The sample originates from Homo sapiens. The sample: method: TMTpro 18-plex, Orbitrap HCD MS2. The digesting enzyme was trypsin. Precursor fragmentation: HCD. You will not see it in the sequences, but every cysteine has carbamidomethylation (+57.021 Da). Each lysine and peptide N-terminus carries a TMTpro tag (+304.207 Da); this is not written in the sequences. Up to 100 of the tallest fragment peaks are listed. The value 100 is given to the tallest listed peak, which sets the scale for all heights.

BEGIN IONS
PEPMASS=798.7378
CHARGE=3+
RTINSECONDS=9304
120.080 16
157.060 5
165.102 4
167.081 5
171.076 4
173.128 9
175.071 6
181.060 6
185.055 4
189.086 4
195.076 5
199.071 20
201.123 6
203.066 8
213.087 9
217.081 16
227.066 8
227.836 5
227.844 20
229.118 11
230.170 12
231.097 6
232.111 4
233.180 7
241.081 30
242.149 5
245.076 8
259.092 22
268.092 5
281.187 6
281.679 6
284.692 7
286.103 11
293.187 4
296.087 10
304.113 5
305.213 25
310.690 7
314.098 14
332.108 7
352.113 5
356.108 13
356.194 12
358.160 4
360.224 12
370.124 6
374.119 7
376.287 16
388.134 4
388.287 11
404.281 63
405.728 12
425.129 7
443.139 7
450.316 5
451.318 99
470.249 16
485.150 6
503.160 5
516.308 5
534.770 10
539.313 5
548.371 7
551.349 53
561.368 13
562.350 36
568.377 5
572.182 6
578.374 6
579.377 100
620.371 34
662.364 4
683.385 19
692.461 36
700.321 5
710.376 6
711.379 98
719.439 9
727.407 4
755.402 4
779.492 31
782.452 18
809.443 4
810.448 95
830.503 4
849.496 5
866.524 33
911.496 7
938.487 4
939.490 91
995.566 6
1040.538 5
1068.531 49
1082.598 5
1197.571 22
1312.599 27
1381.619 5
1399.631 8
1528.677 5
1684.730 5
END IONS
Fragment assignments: 451.318 [y1], 579.377 [y2], 692.461 [y3], 779.492 [y4], 866.524 [y5], 995.566 [y6], 1082.598 [y7], 404.281 [b1], 551.349 [b2], 711.379 [b3], 810.448 [b4], 939.490 [b5], 1068.531 [b6], 1197.571 [b7], 1312.599 [b8], 1399.631 [b9], 1528.677 [b10], 561.368 [y2-H2O], 562.350 [y2-NH3], 281.679 [y2-NH3++], 849.496 [y5-NH3], 1381.619 [b9-H2O], 1684.730 [b12-H2O], 376.287 [a1], 683.385 [a3], 782.452 [a4], 911.496 [a5], 1040.538 [a6], 157.060 [int. SS-H2O], 173.128 [int. SL-CO], 175.071 [int. SS], 185.055 [int. DS-H2O], 189.086 [int. SE-CO], 199.071 [int. SE-H2O], 201.123 [int. SL], 203.066 [int. DS], 217.081 [int. SE], 227.066 [int. ED-H2O], 229.118 [int. VE], 231.097 [int. EE-CO], 241.081 [int. EE-H2O], 242.149 [int. LQ], 245.076 [int. ED], 259.092 [int. EE], 286.103 [int. SES-H2O], 304.113 [int. SES], 314.098 [int. EDS-H2O], 332.108 [int. EDS], 356.108 [int. EED-H2O], 358.160 [int. VEE], 370.124 [int. EEE-H2O], 374.119 [int. EED], 388.134 [int. EEE], 503.160 [int. EEED], 120.080 [imm(F)], 305.213 [tag ion]
Possible identities:
* VFCVEEEDSESSLQK (high, 99%)
Formula: C90[13C]14H166N20[15N]4O37S | Backbone bonds with an ion: 14 of 14 | From protein: Ribosomal RNA processing protein 1 homolog B (RRP1B, Q14684) | Species: Homo sapiens | Observed mass: 2393.192 Da | Order not shown by the fragments: none